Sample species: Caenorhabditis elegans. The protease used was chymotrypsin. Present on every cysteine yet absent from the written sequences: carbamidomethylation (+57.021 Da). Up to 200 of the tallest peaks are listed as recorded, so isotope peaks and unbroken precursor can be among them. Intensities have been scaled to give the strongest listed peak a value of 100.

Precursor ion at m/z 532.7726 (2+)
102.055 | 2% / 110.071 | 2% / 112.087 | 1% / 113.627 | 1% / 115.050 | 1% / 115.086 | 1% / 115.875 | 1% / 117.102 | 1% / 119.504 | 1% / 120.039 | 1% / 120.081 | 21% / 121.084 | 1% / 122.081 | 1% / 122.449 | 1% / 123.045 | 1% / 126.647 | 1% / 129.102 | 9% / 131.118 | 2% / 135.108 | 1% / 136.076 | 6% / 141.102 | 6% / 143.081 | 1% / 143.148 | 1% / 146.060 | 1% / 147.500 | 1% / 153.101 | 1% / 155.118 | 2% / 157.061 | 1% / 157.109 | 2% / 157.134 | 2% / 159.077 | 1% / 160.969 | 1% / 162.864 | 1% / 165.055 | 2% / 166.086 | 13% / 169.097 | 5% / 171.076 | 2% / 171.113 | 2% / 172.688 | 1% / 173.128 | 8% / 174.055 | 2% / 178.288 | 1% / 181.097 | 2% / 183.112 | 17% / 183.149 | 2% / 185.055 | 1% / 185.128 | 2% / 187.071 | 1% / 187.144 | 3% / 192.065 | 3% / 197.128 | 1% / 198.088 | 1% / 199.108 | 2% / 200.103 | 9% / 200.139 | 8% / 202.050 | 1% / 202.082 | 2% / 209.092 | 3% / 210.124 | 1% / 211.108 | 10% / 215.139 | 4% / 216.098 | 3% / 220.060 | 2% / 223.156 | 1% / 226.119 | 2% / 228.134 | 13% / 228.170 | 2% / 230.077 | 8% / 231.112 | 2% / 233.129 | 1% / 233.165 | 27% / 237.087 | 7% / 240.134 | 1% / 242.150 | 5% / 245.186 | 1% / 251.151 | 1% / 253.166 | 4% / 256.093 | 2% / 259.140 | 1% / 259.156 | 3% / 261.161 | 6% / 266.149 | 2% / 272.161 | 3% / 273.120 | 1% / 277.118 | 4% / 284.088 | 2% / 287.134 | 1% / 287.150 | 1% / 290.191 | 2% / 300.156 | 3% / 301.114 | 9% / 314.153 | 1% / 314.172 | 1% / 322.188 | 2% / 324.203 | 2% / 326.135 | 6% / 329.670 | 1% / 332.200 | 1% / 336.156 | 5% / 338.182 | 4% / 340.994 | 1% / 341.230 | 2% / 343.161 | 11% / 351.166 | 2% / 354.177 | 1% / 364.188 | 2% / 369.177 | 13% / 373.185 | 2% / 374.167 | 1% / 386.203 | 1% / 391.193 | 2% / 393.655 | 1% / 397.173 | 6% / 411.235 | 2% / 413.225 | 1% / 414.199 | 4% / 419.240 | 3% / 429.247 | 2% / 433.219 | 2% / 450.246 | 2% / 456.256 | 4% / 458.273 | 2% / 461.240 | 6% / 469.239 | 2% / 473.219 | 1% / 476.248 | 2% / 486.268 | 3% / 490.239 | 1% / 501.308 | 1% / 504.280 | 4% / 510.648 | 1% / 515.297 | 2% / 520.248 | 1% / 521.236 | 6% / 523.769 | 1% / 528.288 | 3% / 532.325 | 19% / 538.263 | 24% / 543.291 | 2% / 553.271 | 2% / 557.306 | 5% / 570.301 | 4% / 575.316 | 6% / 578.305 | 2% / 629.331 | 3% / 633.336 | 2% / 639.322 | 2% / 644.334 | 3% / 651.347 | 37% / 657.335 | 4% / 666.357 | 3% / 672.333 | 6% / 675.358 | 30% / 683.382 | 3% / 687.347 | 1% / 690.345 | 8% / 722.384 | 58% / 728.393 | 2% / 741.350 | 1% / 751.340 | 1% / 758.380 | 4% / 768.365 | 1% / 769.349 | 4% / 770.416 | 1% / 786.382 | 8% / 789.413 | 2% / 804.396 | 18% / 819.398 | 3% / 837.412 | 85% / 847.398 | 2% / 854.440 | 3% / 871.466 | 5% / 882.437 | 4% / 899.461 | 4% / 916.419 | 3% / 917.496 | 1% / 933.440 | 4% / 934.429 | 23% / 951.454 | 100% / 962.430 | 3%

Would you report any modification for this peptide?
No, none to report.

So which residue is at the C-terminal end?
Residue: phenylalanine (F).

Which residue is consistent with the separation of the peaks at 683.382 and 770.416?
The peaks are 87.034 apart, matching serine (S) with residue mass 87.032.

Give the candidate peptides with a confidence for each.
INDAIRSEF, 0.99

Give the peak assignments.
166.086 -> y1, 538.263 -> y4, 651.347 -> y5, 722.384 -> y6, 837.412 -> y7, 951.454 -> y8, 228.134 -> b2, 343.161 -> b3, 414.199 -> b4, 683.382 -> b6, 770.416 -> b7, 899.461 -> b8, 277.118 -> y2-H2O, 520.248 -> y4-H2O, 521.236 -> y4-NH3, 633.336 -> y5-H2O, 819.398 -> y7-H2O, 933.440 -> y8-H2O, 934.429 -> y8-NH3, 210.124 -> b2-H2O, 211.108 -> b2-NH3, 326.135 -> b3-NH3, 397.173 -> b4-NH3, 666.357 -> b6-NH3, 882.437 -> b8-NH3, 200.139 -> a2, 386.203 -> a4, 871.466 -> a8, 523.769 -> precursor-H2O(2+), 157.134 -> int AI-CO, 159.077 -> int DA-CO, 185.128 -> int AI, 187.071 -> int DA, 202.082 -> int ND-CO, 230.077 -> int ND, 300.156 -> int DAI, 301.114 -> int NDA, 341.230 -> int AIR, 373.185 -> int RSE, 456.256 -> int DAIR, 486.268 -> int IRSE, 102.055 -> E immonium, 112.087 -> R-NH3 immonium, 120.081 -> F immonium, 121.084 -> F immonium isotope

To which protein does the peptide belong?
Spliceosome-associated protein CWC15 homolog (cwc-15, O45766), residues 212 to 220.

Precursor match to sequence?
Since the calculated m/z is 532.7722, the error works out to +0.8 ppm.

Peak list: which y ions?
y1, y4, y5, y6, y7 and y8.